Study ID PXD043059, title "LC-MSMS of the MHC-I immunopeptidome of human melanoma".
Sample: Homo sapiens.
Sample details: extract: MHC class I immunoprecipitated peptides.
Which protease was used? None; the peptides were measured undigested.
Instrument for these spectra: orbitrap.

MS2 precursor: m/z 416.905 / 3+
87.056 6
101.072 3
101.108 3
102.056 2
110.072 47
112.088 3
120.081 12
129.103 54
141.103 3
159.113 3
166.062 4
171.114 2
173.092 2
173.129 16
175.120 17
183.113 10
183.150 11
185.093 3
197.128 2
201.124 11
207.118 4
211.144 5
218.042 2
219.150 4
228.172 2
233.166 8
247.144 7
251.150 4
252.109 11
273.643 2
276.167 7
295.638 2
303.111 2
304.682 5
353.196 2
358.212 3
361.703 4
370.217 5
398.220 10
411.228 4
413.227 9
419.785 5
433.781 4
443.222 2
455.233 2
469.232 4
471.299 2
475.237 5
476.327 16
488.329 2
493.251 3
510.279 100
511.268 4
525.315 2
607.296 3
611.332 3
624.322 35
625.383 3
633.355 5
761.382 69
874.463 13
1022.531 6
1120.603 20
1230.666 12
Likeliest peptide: KVFIHNPHTR (near certain)
Modifications: none; Chemical formula: C57H89N19O13; Explained intensity: 67%; Bond coverage: 9 of 9; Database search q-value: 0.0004; Protein match: BBSome complex member BBS2 (BBS2, Q9BXC9); Species: Homo sapiens; Order not shown by the fragments: none
Interpreted peaks:
87.056 6 N immonium
101.072 3 ?
101.108 3 a(1)
102.056 2 ?
110.072 47 H immonium
112.088 3 R-NH3 immonium
120.081 12 F immonium
129.103 54 ?
141.103 3 ?
159.113 3 ?
166.062 4 ?
171.114 2 ?
173.092 2 ?
173.129 16 ?
175.120 17 y(1)
183.113 10 ?
183.150 11 ?
185.093 3 ?
197.128 2 ?
201.124 11 ?
207.118 4 y(3)^2
211.144 5 b(2)-NH3
218.042 2 ?
219.150 4 int. VF-CO
228.172 2 b(2)
233.166 8 ?
247.144 7 int. VF
251.150 4 int. IH
252.109 11 int. HN
273.643 2 ?
276.167 7 y(2)
295.638 2 ?
303.111 2 ?
304.682 5 b(5)-NH3^2
353.196 2 ?
358.212 3 b(3)-NH3
361.703 4 b(6)-NH3^2
370.217 5 b(6)^2
398.220 10 int. FIH
411.228 4 prec-NH3^3
413.227 9 y(3)
419.785 5 ?
433.781 4 ?
443.222 2 ?
455.233 2 ?
469.232 4 ?
471.299 2 b(4)-NH3
475.237 5 ?
476.327 16 ?
488.329 2 b(4)
493.251 3 y(4)-NH3
510.279 100 y(4)
511.268 4 y(8)^2
525.315 2 ?
607.296 3 y(5)-NH3
611.332 3 ?
624.322 35 y(5)
625.383 3 b(5)
633.355 5 ?
761.382 69 y(6)
874.463 13 y(7)
1022.531 6 ?
1120.603 20 y(9)
1230.666 12 ?